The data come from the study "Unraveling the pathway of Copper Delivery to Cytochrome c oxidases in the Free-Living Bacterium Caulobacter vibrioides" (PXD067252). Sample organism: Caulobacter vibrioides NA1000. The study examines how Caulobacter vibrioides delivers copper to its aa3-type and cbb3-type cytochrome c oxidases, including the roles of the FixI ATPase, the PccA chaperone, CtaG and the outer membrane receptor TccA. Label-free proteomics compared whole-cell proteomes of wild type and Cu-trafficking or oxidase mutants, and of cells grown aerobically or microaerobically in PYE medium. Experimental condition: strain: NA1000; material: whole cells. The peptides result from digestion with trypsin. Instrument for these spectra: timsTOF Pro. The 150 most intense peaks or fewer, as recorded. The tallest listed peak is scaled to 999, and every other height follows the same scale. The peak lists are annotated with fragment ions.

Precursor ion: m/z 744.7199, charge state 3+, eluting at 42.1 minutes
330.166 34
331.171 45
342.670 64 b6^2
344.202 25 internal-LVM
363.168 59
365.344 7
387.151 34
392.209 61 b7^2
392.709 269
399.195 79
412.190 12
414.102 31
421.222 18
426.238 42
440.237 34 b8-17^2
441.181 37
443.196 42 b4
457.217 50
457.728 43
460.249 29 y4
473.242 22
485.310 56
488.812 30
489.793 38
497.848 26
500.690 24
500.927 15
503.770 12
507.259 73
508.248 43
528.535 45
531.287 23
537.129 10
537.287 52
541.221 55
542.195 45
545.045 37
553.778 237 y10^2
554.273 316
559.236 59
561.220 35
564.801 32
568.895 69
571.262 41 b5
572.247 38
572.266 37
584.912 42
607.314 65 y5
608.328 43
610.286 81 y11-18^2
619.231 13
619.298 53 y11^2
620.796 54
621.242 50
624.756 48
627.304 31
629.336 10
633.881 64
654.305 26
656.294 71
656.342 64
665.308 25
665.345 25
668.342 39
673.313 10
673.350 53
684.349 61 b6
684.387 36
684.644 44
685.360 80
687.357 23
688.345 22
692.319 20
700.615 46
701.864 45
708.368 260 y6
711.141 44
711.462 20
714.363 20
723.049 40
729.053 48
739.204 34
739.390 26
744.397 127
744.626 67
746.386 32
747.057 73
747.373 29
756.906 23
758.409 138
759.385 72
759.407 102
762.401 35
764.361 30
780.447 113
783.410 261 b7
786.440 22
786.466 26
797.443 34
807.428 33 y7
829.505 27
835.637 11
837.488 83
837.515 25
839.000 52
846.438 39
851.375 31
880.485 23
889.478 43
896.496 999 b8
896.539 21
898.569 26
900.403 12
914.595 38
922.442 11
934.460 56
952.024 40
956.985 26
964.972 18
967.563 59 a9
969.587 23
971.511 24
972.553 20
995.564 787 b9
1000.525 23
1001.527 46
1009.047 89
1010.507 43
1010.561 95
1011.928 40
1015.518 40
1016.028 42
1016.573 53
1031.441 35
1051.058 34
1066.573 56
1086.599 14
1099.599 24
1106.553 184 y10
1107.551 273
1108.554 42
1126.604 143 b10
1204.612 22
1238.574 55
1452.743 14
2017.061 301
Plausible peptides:
- RNGDQIVLVMPSDVTFAVDR - 99%
Modified residues: none; Formula: C96H158N28O31S; Mass error: +0.5 ppm; Protein match: Outer membrane protein (CCNA_00201, A0A0H3C5D4); Protein's organism: Caulobacter vibrioides; Precursor neutral mass: 2231.138 Da; Order taken from the database: R1-D4, P11-D13, A17-R20